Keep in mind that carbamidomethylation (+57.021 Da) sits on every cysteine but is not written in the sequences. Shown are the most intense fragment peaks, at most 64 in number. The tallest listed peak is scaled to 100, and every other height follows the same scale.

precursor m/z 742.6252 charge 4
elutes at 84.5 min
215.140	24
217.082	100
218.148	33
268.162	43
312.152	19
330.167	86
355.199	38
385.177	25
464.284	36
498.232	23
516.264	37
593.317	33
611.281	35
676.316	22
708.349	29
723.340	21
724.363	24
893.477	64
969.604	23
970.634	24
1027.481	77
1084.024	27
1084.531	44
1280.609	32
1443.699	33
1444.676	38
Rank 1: ATISVSELLGSESHLYCQVGKDEFVAK [90%]
Modified residues: only the fixed ones
Theoretical neutral mass: 2966.4695 Da
Intensity explained: 73%
Backbone bonds with an ion: 9 of 26
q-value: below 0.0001
Fragment annotation:
215.140,int(TI)
217.082,int(SE)
218.148,y2
268.162,b3-18
312.152,int(SEL-18)
330.167,int(SEL)
355.199,b4-18
464.284,y4
593.317,y5
708.349,y6
893.477,y8
1027.481,y18^2+
1084.024,y19^2+
1084.531,y19^2+ isotope
1280.609,y11
1443.699,y12

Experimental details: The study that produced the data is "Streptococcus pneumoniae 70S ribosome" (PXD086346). Biological source: Streptococcus pneumoniae TIGR4. Experimental condition: strain: TIGR4; material: purified 70S ribosome; genotype: wild type; extract: in-gel trypsin digest, three gel slices. The proteins had been digested by trypsin. Measured on Q Exactive HF.